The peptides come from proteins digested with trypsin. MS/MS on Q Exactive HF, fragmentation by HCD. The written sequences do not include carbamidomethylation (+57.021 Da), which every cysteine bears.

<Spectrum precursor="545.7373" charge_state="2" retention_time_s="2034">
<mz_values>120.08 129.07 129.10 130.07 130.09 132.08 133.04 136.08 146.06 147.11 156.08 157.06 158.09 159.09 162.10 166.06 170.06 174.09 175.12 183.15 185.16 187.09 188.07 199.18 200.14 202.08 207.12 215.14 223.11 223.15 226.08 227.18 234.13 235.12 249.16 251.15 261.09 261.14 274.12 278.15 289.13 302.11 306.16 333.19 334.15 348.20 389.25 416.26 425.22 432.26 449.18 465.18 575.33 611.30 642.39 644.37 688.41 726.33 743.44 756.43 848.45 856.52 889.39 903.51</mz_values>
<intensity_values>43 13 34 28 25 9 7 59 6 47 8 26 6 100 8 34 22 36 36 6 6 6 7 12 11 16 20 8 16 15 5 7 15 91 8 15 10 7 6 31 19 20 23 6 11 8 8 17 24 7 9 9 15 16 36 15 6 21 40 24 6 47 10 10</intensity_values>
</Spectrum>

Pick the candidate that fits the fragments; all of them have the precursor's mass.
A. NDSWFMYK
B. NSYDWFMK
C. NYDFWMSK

Choice B (NSYDWFMK). In terms of matched b and y ions, the counts are 1 for A, 7 for B and 1 for C.

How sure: 99%
Marked peaks:
- 120.08: F immonium
- 129.10: y1-H2O
- 130.09: y1-NH3
- 136.08: Y immonium
- 147.11: y1
- 159.09: W immonium
- 174.09: a2
- 202.08: b2
- 278.15: y2
- 425.22: y3
- 449.18: int(DWF)
- 465.18: int(YDW)
- 611.30: y4
- 726.33: y5
- 889.39: y6